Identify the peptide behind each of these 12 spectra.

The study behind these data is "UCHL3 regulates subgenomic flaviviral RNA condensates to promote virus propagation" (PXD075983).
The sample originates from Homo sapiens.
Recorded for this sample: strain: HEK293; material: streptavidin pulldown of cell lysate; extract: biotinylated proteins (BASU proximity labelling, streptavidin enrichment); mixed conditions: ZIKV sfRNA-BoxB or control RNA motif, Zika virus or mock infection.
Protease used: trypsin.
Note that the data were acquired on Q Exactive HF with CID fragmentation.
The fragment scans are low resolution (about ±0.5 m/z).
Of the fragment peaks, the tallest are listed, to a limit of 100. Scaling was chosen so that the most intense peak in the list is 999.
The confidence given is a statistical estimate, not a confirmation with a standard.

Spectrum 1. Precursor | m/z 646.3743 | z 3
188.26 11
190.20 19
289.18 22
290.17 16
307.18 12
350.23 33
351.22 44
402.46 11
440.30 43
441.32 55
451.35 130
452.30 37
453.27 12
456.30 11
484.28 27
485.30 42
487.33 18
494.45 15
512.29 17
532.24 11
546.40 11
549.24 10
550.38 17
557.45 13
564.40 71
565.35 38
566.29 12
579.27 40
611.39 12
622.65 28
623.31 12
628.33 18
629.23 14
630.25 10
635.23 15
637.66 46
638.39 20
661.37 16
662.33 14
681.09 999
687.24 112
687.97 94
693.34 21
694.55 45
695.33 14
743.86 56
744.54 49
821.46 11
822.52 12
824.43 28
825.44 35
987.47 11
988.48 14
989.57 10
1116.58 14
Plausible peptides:
#1 [+304.2071]-ATALYYQQELK[+304.2071] isolated at M+1 (0.90)
Explained intensity: 19%
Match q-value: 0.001
Explained peaks: 451.35 y1; 452.30 y1 iso1; 485.30 b6-H2O 2+; 564.40 y2; 622.65 b8 2+; 638.39 y7 2+; 687.24 b9 2+; 693.34 y3; 824.43 b5

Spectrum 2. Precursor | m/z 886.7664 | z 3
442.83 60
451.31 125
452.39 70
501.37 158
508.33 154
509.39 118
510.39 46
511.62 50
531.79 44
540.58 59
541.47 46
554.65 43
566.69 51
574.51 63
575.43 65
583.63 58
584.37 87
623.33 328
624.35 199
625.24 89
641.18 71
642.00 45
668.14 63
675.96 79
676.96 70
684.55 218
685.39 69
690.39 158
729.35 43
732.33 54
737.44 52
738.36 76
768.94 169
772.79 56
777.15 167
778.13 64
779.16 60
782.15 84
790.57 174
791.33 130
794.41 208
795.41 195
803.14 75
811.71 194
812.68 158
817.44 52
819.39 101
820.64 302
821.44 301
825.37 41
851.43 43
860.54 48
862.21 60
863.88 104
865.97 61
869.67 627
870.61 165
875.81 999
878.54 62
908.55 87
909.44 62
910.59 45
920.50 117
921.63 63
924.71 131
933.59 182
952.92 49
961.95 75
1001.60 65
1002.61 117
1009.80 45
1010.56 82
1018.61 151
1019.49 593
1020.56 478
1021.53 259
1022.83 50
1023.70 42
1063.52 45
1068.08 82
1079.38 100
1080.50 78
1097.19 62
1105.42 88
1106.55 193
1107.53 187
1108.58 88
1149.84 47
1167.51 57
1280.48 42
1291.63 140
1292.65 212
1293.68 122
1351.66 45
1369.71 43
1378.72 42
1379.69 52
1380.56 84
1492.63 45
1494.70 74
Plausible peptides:
#1 [+304.2071]-GPSGTDTVSGQSNSGNNGNN[+0.9840]GK[+304.2071] (0.95)
Explained intensity: 46%
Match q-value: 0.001
Explained peaks: 451.31 y1; 508.33 y2; 623.33 y3; 684.55 y11 2+; 737.44 y4; 777.15 y13 2+; 790.57 b14 2+; 794.41 y5; 819.39 b6; 820.64 y14 2+; 869.67 y15 2+; 875.81 b16 2+; 908.55 y6; 909.44 y6 iso1; 920.50 b7 or y16 2+; 1001.60 b8-H2O; 1018.61 b19 2+; 1019.49 b8; 1020.56 b8 iso1; 1079.38 y8; 1080.50 y8 iso1; 1106.55 b9; 1291.63 b11; 1378.72 b12; 1492.63 b13

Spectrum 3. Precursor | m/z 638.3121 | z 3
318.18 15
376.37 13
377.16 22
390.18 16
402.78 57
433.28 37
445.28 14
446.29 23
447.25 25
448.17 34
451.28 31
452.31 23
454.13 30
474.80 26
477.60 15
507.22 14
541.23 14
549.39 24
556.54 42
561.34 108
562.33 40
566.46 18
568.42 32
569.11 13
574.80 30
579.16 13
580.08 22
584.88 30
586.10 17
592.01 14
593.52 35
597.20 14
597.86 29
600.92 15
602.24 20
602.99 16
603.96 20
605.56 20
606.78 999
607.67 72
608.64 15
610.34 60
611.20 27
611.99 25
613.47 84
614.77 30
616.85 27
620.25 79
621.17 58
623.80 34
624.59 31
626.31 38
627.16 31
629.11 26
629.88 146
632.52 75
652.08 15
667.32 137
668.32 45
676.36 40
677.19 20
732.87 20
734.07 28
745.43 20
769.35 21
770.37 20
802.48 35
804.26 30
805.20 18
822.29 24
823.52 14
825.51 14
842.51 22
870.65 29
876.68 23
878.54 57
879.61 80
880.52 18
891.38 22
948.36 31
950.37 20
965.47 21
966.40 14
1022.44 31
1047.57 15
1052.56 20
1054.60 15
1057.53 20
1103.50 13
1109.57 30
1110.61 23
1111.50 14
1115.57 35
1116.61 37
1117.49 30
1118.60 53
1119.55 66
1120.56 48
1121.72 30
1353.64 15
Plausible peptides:
#1 [+304.2071]-QQPSGYGSHGYNTGR (0.99)
Explained intensity: 20%
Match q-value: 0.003
Explained peaks: 402.78 y7 2+; 433.28 b1; 447.25 y4; 474.80 y9 2+; 561.34 b2; 562.33 b2 iso1; 584.88 y11 2+; 610.34 y5; 611.20 y5 iso1; 667.32 y6; 668.32 y6 iso1; 802.48 b5; 804.26 y7; 805.20 y7 iso1; 891.38 y8; 965.47 b6; 966.40 b6 iso1; 1022.44 b7; 1109.57 b8; 1110.61 b8 iso1

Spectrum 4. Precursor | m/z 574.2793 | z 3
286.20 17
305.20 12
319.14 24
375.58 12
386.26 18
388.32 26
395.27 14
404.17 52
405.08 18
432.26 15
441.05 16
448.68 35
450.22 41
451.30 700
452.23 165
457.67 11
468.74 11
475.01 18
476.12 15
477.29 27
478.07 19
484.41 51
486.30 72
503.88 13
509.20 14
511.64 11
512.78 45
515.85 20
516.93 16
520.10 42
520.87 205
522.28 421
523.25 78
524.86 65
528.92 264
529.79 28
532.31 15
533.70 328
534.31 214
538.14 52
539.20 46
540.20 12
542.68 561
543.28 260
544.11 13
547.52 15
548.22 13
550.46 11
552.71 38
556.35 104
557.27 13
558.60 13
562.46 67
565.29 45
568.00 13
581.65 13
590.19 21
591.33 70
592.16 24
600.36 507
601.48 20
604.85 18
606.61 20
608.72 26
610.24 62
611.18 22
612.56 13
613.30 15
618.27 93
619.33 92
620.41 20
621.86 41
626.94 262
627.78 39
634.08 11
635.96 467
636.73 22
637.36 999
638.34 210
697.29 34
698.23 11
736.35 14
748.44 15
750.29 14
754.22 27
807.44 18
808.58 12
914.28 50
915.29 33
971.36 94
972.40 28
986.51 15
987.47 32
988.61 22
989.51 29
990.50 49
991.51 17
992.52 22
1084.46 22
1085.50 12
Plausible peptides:
#1 NHEAGTSGC[+57.0215]GIDAK[+304.2071] (0.99)
Explained intensity: 64%
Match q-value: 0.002
Explained peaks: 319.14 y3 2+; 451.30 y1; 486.30 b10 2+; 512.78 y7 2+; 522.28 y2; 523.25 y2 iso1; 533.70 b11-H2O 2+; 542.68 b11 2+; 556.35 y8 2+; 600.36 b12 2+; 610.24 b6; 611.18 b6 iso1; 626.94 b13-H2O 2+ or y10-NH3 2+; 635.96 b13 2+; 637.36 y3; 638.34 y3 iso1; 697.29 b7; 698.23 b7 iso1; 754.22 b8; 914.28 b9; 915.29 b9 iso1; 971.36 b10; 972.40 b10 iso1; 1084.46 b11; 1085.50 b11 iso1

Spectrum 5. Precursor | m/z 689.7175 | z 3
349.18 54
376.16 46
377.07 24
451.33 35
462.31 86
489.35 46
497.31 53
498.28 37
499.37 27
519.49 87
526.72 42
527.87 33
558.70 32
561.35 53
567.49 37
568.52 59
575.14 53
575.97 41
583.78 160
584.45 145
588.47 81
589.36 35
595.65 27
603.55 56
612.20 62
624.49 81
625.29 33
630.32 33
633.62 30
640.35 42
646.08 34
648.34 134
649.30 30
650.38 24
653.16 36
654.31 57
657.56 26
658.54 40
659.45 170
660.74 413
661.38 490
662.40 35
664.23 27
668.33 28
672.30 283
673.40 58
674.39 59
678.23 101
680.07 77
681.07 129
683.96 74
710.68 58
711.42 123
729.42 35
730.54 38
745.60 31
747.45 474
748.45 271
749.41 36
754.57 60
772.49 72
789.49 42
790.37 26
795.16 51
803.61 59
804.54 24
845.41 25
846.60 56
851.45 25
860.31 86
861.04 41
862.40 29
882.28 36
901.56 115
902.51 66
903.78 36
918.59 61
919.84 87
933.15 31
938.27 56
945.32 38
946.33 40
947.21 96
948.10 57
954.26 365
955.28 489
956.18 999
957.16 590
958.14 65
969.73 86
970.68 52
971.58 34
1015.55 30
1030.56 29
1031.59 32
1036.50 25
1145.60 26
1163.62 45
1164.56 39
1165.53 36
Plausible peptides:
#1 [+304.2071]-AIVAIENPADVSVISSR plus a sodium ion in place of a proton (+21.982 Da), site not determined (0.90)
Explained peaks: 349.18 y3; 462.31 y4; 489.35 b2; 561.35 y5; 583.78 y11 2+; 588.47 b3; 589.36 b3 iso1; 630.32 y6-H2O; 648.34 y6; 649.30 y6 iso1; 659.45 b4; 660.74 b10 2+; 729.42 y7-H2O; 747.45 y7; 748.45 y7 iso1; 772.49 b5; 860.31 b14 2+; 901.56 b6; 902.51 b6 iso1; 947.21 b16 2+; 1015.55 b7

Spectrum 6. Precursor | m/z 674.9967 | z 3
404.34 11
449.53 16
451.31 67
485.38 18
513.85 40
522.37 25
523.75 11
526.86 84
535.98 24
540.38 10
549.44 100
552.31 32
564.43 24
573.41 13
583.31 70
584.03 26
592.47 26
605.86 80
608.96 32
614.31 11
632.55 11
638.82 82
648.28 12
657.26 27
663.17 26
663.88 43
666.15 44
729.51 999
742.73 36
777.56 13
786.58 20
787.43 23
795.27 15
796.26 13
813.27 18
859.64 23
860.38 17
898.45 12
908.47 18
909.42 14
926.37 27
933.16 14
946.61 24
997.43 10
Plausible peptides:
#1 TSDFNTFLAQEGC[+57.0215]TK[+304.2071] (0.99)
Explained intensity: 63%
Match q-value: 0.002
Explained peaks: 451.31 y1; 513.85 y6 2+; 549.44 y7 2+; 552.31 y2; 605.86 y8 2+; 666.15 b6; 729.51 y10 2+; 813.27 b7; 926.37 b8; 997.43 b9

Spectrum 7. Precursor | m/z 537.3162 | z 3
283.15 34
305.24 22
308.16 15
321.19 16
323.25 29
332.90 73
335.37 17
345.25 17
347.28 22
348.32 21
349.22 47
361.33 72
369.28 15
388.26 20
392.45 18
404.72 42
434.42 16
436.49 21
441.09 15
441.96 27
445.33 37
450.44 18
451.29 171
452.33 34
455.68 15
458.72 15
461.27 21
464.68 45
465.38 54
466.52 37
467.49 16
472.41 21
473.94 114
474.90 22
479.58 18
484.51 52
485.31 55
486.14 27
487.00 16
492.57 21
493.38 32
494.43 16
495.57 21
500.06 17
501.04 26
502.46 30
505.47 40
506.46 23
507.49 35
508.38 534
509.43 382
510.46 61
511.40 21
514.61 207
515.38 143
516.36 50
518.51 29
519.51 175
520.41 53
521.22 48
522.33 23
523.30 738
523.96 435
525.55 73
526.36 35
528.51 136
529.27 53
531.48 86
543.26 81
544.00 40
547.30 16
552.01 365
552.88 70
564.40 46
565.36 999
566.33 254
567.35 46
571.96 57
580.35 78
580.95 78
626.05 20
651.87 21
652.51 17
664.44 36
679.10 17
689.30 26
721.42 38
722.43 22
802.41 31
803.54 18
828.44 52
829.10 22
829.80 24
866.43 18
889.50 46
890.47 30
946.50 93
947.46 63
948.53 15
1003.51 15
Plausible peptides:
#1 VHAPGLNLSGVGGK[+304.2071] (0.99)
Explained intensity: 49%
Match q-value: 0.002
Explained peaks: 451.29 y1; 452.33 y1 iso1; 473.94 b10 2+; 508.38 y2; 523.30 b11 2+; 531.48 prec-H2O 3+; 543.26 b12-NH3 2+ or b12-H2O 2+; 552.01 b12 2+; 565.36 y3; 566.33 y3 iso1; 664.44 y4; 689.30 b7; 721.42 y5; 722.43 y5 iso1; 802.41 b8; 803.54 b8 iso1; 889.50 b9; 890.47 b9 iso1; 946.50 b10; 947.46 b10 iso1

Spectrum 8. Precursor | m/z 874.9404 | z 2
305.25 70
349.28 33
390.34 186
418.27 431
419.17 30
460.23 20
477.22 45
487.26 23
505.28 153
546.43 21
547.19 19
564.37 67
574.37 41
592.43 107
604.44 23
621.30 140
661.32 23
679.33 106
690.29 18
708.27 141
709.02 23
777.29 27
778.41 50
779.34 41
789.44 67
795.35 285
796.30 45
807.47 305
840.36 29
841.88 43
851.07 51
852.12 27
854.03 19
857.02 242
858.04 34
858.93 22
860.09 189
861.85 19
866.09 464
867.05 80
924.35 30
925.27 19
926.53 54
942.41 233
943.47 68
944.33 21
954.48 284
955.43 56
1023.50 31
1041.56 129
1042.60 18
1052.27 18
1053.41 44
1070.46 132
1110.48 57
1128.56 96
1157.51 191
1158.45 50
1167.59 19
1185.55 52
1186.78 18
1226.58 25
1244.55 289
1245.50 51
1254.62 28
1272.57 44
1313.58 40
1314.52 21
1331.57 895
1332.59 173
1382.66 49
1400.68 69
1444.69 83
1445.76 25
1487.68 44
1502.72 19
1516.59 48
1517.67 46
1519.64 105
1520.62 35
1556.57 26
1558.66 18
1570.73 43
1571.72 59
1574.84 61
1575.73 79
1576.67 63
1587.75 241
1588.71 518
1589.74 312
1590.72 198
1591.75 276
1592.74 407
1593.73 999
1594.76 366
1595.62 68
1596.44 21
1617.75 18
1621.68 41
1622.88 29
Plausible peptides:
#1 [+304.2071]-LSSSQFSSGSQSSR (0.99)
Explained intensity: 53%
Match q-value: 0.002
Explained peaks: 349.28 y3; 390.34 a1; 418.27 b1; 419.17 b1 iso1; 460.23 y4-NH3; 487.26 b2-H2O; 505.28 b2; 574.37 b3-H2O; 592.43 b3; 621.30 y6; 661.32 b4-H2O; 679.33 b4; 690.29 y7-H2O; 708.27 y7; 777.29 y8-H2O; 778.41 y8-NH3; 789.44 b5-H2O; 795.35 y8; 796.30 y8 iso1; 807.47 b5; 866.09 prec-H2O 2+; 924.35 y9-H2O; 925.27 y9-H2O iso1; 926.53 a6; 942.41 y9; 943.47 y9 iso1; 954.48 b6; 955.43 b6 iso1; 1023.50 b7-H2O; 1041.56 b7; 1042.60 b7 iso1; 1053.41 y10-NH3; 1070.46 y10; 1110.48 b8-H2O; 1128.56 b8; 1157.51 y11; 1158.45 y11 iso1; 1167.59 b9-H2O; 1185.55 b9; 1226.58 y12-H2O; 1244.55 y12; 1245.50 y12 iso1; 1254.62 b10-H2O; 1272.57 b10; 1313.58 y13-H2O; 1331.57 y13; 1332.59 y13 iso1; 1382.66 b11-H2O; 1400.68 b11; 1487.68 b12; 1574.84 b13

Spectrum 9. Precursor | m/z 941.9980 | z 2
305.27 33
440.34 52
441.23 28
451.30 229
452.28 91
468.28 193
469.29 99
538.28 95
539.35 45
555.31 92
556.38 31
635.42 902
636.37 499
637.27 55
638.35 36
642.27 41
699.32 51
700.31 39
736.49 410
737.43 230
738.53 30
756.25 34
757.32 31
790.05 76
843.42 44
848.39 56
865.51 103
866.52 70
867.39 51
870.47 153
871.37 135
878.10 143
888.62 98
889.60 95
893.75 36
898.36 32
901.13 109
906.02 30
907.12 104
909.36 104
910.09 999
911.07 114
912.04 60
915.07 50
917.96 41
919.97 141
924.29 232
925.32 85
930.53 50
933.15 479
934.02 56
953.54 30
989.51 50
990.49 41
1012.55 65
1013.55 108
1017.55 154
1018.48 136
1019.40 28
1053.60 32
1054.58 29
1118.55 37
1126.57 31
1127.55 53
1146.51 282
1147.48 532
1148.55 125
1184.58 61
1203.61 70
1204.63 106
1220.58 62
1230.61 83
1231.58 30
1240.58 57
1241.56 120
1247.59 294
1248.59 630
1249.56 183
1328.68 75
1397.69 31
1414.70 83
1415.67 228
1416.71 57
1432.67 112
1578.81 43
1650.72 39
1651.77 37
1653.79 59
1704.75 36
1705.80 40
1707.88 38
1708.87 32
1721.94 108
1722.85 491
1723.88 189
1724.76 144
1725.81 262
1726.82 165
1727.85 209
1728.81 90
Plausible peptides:
#1 [+304.2071]-YSSGGN[+0.9840]FETPSK[+304.2071] (0.90)
Explained intensity: 47%
Explained peaks: 440.34 a1; 451.30 y1; 452.28 y1 iso1; 468.28 b1; 538.28 y2; 539.35 y2 iso1; 555.31 b2; 556.38 b2 iso1; 635.42 y3; 636.37 y3 iso1; 642.27 b3; 699.32 b4; 736.49 y4; 737.43 y4 iso1; 756.25 b5; 843.42 a6; 848.39 y5-NH3; 865.51 y5; 866.52 y5 iso1; 933.15 prec-H2O 2+; 1012.55 y6; 1127.55 y7; 1147.48 b8; 1148.55 b8 iso1; 1184.58 y8; 1220.58 a9; 1230.61 b9-H2O; 1241.56 y9; 1248.59 b9; 1249.56 b9 iso1; 1397.69 y11-H2O; 1414.70 b11-H2O; 1415.67 y11; 1416.71 y11 iso1; 1432.67 b11

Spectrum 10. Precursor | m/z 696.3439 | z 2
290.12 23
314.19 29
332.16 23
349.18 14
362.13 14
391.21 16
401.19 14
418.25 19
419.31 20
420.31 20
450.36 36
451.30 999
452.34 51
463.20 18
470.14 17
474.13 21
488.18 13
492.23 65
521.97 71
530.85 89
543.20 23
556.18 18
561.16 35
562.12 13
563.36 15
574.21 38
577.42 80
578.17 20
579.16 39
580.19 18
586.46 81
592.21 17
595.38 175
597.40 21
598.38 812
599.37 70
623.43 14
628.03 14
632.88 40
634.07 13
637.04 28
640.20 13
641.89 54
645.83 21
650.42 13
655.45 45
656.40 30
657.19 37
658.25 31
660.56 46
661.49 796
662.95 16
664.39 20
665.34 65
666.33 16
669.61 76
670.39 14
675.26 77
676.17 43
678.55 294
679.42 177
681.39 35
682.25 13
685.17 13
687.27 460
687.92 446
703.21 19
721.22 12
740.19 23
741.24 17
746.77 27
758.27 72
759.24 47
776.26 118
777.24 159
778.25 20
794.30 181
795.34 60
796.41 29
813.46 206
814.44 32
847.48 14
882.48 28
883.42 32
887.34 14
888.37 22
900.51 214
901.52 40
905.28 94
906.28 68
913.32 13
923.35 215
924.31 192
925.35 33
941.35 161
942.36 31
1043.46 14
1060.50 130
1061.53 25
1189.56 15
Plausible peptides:
#1 TTEC[+57.0215]SNTFK[+304.2071] (0.99)
Explained intensity: 57%
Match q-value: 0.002
Explained peaks: 314.19 b3-H2O; 332.16 b3; 451.30 y1; 452.34 y1 iso1; 474.13 b4-H2O; 492.23 b4; 530.85 y6 2+; 561.16 b5-H2O; 562.12 b5-H2O iso1; 579.16 b5; 580.19 b5 iso1; 586.46 y7-H2O 2+; 595.38 y7 2+; 598.38 y2; 599.37 y2 iso1; 645.83 y8 2+; 675.26 b6-H2O; 681.39 y3-H2O; 682.25 y3-H2O iso1; 687.27 prec-H2O 2+; 776.26 b7-H2O; 777.24 b7-NH3; 778.25 b7-NH3 iso1; 794.30 b7; 795.34 b7 iso1; 813.46 y4; 814.44 y4 iso1; 882.48 y5-H2O; 883.42 y5-NH3; 900.51 y5; 901.52 y5 iso1; 923.35 b8-H2O; 941.35 b8; 942.36 b8 iso1; 1060.50 y6; 1061.53 y6 iso1

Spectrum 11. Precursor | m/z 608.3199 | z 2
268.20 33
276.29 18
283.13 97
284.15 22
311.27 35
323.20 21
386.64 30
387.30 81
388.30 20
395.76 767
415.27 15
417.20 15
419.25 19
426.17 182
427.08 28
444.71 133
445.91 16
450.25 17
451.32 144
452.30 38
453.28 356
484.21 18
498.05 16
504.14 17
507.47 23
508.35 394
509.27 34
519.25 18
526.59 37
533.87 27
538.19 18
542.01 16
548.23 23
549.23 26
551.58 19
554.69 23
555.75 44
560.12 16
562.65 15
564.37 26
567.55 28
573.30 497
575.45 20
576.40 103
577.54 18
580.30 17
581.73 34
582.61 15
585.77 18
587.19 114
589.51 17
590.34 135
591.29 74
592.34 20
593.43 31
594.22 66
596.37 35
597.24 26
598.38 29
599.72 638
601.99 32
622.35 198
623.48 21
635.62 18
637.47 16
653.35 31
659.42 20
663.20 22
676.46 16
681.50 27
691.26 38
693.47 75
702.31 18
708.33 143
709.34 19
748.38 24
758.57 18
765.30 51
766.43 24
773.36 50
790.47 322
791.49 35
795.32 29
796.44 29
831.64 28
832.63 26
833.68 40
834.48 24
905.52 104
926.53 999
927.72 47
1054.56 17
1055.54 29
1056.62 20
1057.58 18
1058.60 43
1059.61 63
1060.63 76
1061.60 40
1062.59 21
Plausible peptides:
#1 YFDPANGK[+304.2071] (0.99)
Explained intensity: 53%
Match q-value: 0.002
Explained peaks: 283.13 a2; 311.27 b2; 395.76 y5 2+; 426.17 b3; 427.08 b3 iso1; 444.71 y6-H2O 2+ or y6-NH3 2+; 451.32 y1; 452.30 y1 iso1; 453.28 y6 2+; 508.35 y2; 509.27 y2 iso1; 576.40 b5-H2O; 577.54 b5-H2O iso1; 594.22 b5; 599.72 prec-H2O 2+; 622.35 y3; 623.48 y3 iso1; 691.26 b6-NH3; 693.47 y4; 708.33 b6; 709.34 b6 iso1; 748.38 b7-NH3; 765.30 b7; 766.43 b7 iso1; 790.47 y5; 791.49 y5 iso1; 905.52 y6

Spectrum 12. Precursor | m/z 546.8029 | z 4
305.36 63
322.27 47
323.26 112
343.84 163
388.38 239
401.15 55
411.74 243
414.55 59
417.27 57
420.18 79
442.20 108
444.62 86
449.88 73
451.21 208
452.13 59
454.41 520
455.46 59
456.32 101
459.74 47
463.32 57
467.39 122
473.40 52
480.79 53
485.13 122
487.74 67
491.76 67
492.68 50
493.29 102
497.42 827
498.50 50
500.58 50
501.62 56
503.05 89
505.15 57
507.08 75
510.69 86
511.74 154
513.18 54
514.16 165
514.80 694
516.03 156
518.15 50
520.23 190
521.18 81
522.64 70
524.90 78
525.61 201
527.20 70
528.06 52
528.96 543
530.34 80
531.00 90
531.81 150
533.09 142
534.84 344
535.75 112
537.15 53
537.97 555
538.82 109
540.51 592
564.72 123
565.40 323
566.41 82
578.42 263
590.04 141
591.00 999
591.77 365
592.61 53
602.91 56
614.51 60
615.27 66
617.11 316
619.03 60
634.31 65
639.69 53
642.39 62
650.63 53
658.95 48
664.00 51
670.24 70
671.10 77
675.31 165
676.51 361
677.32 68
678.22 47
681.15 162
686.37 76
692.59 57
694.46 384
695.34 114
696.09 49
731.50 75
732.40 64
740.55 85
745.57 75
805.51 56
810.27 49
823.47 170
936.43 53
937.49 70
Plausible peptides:
#1 [+304.2071]-HEDNK[+304.2071]QEENK[+304.2071] isolated at M+1 (0.99)
Explained intensity: 28%
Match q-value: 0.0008
Explained peaks: 343.84 b3 2+; 442.20 b1; 451.21 y1; 452.13 y1 iso1; 454.41 b6 3+; 497.42 b7 3+; 540.51 b8 3+; 565.40 y2; 566.41 y2 iso1; 617.11 b5 2+; 681.15 b6 2+; 686.37 b3; 694.46 y3; 695.34 y3 iso1; 823.47 y4